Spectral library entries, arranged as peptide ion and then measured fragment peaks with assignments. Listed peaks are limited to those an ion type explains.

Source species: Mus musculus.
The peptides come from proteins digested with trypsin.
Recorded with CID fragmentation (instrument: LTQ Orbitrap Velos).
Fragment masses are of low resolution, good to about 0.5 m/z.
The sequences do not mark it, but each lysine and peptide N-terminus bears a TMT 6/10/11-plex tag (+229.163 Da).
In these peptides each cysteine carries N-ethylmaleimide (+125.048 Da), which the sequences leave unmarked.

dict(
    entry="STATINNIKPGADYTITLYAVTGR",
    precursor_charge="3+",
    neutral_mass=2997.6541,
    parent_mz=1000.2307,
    data=[
    (590.3,8.87,"b4"),
    (701.6,100.00,"b9++"),
    (814.2,7.37,"b12++"),
    (817.4,8.61,"b6"),
    (871.7,41.36,"b13++"),
    (931.5,13.01,"b7"),
    (978.3,23.95,"y16++"),
    (1035.0,7.11,"y17++"),
    (1044.5,8.78,"b8"),
    (1045.6,6.53,"b8 iso1"),
    (1101.8,8.91,"b17-H2O++"),
    (1149.0,13.44,"y19++"),
    (1167.4,9.27,"b18++"),
    (1205.5,8.13,"y20++"),
    (1256.1,7.57,"y21++"),
    (1257.6,22.63,"y11"),
    (1284.6,7.65,"b20++"),
    (1291.4,7.06,"y22++"),
    (1342.1,7.50,"y23++"),
    (1401.8,9.12,"b9"),
    (1597.7,42.29,"y15"),
    (1598.7,48.29,"y15 iso1")
]
)
Estimated confidence: 99%

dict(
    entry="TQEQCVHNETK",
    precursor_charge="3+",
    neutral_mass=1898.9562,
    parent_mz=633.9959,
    data=[
    (376.3,17.33,"y1"),
    (429.3,50.54,"y5++"),
    (472.7,17.25,"b5++"),
    (477.3,51.42,"y2"),
    (588.4,27.73,"b3 or y3-H2O"),
    (590.8,77.78,"b7++"),
    (606.3,59.18,"y3"),
    (628.2,88.48,"parent-H2O+++"),
    (647.7,38.35,"b8++"),
    (703.4,15.60,"b9-H2O++ or y4-NH3"),
    (712.3,55.62,"b9++"),
    (716.3,22.40,"b4"),
    (720.4,100.00,"y4"),
    (762.9,15.48,"b10++"),
    (785.4,12.76,"y10++"),
    (857.4,36.30,"y5"),
    (944.3,40.67,"b5"),
    (1043.4,91.41,"b6"),
    (1044.4,16.97,"b6 iso1")
]
)
Estimated confidence: 99%